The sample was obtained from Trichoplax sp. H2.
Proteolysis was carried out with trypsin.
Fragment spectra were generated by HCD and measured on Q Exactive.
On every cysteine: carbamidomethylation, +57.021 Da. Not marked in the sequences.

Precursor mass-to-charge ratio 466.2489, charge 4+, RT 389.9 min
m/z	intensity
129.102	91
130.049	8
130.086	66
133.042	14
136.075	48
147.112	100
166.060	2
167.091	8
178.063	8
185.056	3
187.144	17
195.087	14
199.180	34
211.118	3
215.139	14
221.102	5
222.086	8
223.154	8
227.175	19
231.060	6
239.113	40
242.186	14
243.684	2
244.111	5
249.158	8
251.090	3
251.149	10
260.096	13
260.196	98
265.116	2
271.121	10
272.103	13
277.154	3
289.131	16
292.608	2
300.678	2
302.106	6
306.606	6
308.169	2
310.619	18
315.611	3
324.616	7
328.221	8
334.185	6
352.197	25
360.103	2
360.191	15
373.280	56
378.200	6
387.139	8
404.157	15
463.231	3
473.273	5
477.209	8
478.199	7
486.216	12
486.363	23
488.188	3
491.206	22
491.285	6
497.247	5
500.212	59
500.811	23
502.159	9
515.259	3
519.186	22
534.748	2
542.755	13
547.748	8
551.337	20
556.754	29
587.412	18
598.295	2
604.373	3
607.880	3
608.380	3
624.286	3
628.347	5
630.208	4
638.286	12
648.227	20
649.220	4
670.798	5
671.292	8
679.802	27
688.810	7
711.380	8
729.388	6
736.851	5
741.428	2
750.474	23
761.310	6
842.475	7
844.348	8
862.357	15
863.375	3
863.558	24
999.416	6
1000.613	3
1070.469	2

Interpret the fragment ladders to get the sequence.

The precursor m/z of 466.2489 at charge 4+ translates to a neutral mass of 1860.966 Da.

y series read C-terminus first; origin at water plus a proton (19.018):
y1 147.112: +128.094 = K
y2 260.196: +113.084 = L/I
y3 373.280: +113.084 = L/I
y4 486.363: +113.083 = L/I
y5 587.412: +101.049 = T
y6 750.474: +163.062 = Y
y7 863.558: +113.084 = L/I
y8 1000.613: +137.055 = H
Gap between the last y ion and the whole peptide (MH+): 861.36 = a gap, left open

From a start of one proton (1.007), the b ions read from the N-terminal end:
b2 289.131: +288.124 = a gap that may be C(+57.02) + K (this step gives no order)
b3 404.157: +115.026 = D
b4 519.186: +115.029 = D
b5 648.227: +129.041 = E
b6 761.310: +113.083 = L/I
b7 862.357: +101.047 = T
b8 999.416: +137.059 = H

These singly charged ions give only part of the sequence: <gap 288.124>DDELTHLYTLLLK. L is written for L/I.

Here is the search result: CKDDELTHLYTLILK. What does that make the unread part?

C(cam)K weighs 288.126, for the gap of 288.124.
The whole peptide comes to 1860.966 Da, against 1860.966 measured.

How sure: 99%
Peak labels: 147.112 -> y1, 260.196 -> y2, 129.102 -> y1-H2O, 130.086 -> y1-NH3, 500.212 -> b8++, 373.280 -> y3, 136.075 -> Imm-Y, 239.113 -> int. TH, 199.180 -> int. LI-CO, 556.754 -> b9++, 679.802 -> b11-H2O++, 352.197 -> int. LTH, 863.558 -> y7, 486.363 -> y4, 750.474 -> y6, 500.811 -> y8++, 519.186 -> b4, 491.206 -> b8-H2O++, 551.337 -> y9++, 648.227 -> b5, 227.175 -> int. LI, 587.412 -> y5, 187.144 -> y3++, 289.131 -> b2, 862.357 -> b7, 360.191 -> int. LYT-H2O, 404.157 -> b3, 215.139 -> int. LT, 133.042 -> a1, 242.186 -> y2-H2O, 272.103 -> b2-NH3, 260.096 -> b4++, 638.286 -> b10++, 271.121 -> b2-H2O, 251.149 -> int. HL, 502.159 -> b4-NH3, 844.348 -> b7-H2O, 249.158 -> int. LY-CO, 223.154 -> int. HL-CO, 547.748 -> b9-H2O++, 328.221 -> int. TLI, 324.616 -> b5++, 688.810 -> b11++, 491.285 -> int. LYTL, 378.200 -> int. LYT, 999.416 -> b8, 761.310 -> b6, 334.185 -> int. LTH-H2O, 231.060 -> int. DD, 221.102 -> int. TH-H2O, 515.259 -> int. THLY, 315.611 -> b5-H2O++, 211.118 -> int. TH-CO, 251.090 -> b4-H2O++, 608.380 -> y10++ M+1, 607.880 -> y10++, 1000.613 -> y8, 277.154 -> int. LY, 265.116 -> int. YT, 360.103 -> int. DDE, 243.684 -> y4++